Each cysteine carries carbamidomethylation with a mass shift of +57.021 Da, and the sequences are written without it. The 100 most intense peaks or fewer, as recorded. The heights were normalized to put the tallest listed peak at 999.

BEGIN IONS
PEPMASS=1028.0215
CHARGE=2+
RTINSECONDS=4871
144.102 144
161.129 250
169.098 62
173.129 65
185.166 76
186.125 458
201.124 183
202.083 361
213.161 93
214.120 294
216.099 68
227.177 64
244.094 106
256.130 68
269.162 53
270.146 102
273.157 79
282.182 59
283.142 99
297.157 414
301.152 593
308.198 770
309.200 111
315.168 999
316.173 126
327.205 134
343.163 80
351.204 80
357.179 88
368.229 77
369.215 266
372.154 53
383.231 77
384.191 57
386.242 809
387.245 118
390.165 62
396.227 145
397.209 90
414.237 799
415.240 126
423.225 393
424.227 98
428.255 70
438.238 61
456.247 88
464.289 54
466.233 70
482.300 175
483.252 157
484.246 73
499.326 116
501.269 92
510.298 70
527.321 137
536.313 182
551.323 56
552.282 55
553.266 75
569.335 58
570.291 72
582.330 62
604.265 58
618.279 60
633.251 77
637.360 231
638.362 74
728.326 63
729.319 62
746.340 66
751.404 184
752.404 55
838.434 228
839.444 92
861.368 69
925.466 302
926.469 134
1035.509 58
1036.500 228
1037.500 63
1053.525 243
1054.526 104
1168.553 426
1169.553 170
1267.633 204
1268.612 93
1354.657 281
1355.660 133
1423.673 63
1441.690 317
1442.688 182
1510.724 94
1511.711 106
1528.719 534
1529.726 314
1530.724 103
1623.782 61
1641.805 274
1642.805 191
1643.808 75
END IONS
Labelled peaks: -
Match: unassigned
Precursor neutral mass: 2054.028 Da

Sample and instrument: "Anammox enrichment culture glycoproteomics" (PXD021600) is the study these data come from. Species listed for the study: Candidatus Kuenenia stuttgartensis and Candidatus Brocadia sapporoensis. Experimental condition: material: enrichment culture biomass. Digestion enzyme: trypsin. The mass spectrometer used was Q Exactive, with HCD as the fragmentation method.